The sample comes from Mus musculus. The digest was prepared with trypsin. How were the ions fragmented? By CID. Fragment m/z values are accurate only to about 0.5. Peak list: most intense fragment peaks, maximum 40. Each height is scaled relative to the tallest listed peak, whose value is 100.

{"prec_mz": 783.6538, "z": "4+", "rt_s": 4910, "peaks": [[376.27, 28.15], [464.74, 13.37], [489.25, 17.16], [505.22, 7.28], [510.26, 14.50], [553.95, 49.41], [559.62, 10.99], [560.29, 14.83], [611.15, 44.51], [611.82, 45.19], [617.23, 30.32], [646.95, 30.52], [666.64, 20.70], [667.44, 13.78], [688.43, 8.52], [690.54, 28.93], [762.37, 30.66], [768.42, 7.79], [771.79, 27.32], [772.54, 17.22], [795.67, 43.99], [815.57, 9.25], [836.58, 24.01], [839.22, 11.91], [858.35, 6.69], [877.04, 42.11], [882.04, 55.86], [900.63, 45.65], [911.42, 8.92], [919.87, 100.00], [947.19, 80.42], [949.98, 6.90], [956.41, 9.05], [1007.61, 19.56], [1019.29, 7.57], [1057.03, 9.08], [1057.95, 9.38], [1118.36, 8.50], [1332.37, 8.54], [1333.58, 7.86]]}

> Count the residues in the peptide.
It has 25 residues.

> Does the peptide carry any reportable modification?
Yes, record a TMT 6/10/11-plex tag on the N-terminus, carbamidomethylation on C5, carbamidomethylation on C6 and a TMT 6/10/11-plex tag on K25.

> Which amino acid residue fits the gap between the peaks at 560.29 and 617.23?
The gap equals 56.94 and corresponds to glycine (G), which has a residue mass of 57.02.

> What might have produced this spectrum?
1. (+229.16)-AALDC(+57.02)C(+57.02)VVDVQEYSADPHAIAGALK(+229.16), probability 0.99

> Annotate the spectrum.
376.27 → y1
489.25 → y2
560.29 → y3
617.23 → y4
688.43 → y5
505.22 → y8++
553.95 → y9++
611.15 → y10++
646.95 → y11++
690.54 → y12++
771.79 → y13++
836.58 → y14++
900.63 → y15++
949.98 → y16++
1007.61 → y17++
1057.03 → y18++
1019.29 → b7
510.26 → b7++
1118.36 → b8
1332.37 → b10
795.67 → b12++
877.04 → b13++
956.41 → b15++
911.42 → b14-H2O++
947.19 → b15-H2O++

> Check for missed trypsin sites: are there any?
It has none.

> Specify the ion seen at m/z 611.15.
The signal at m/z 611.15 is annotated y10++: the last 10 residues (DPHAIAGALK), charge 2+.

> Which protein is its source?
Rho GTPase-activating protein 44 (Arhgap44, Q5SSM3), residues 304 to 328.